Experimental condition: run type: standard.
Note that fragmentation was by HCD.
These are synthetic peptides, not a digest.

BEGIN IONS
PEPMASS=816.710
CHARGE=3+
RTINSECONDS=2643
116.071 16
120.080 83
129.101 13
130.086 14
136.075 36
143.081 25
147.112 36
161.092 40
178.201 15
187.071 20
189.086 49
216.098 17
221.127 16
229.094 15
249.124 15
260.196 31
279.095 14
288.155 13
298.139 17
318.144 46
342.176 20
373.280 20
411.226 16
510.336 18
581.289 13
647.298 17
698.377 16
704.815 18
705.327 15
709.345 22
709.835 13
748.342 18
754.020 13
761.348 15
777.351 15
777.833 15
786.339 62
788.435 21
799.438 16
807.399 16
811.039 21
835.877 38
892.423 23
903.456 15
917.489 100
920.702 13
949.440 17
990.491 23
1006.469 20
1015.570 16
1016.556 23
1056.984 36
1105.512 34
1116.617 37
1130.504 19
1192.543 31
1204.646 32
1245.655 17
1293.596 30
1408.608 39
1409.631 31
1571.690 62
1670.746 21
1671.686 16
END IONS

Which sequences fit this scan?
STFTNNLVYDTSDSDDYHLLK
How sure: 0.99

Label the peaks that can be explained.
120.080 immonium F
129.101 y1-18
130.086 y1-17
136.075 immonium Y
147.112 y1
161.092 a2
189.086 b2
216.098 internal TN
221.127 internal TF-28
229.094 internal NN
249.124 internal TF
260.196 y2
279.095 internal YD
318.144 b3-18
342.176 internal NNL
373.280 y3
510.336 y4
647.298 y11(2+)
704.815 y12(2+)
754.020 y19(3+)
761.348 b7-17
777.351 y13-18(2+)
777.833 y13-17(2+)
786.339 y13(2+)
788.435 y6
811.039 prec-17(3+)
835.877 y14(2+)
892.423 y15(2+)
903.456 y7
949.440 y16(2+)
990.491 y8
1006.469 y17(2+)
1056.984 y18(2+)
1105.512 y9
1130.504 y19(2+)
1192.543 y10
1293.596 y11
1408.608 y12
1571.690 y13
1670.746 y14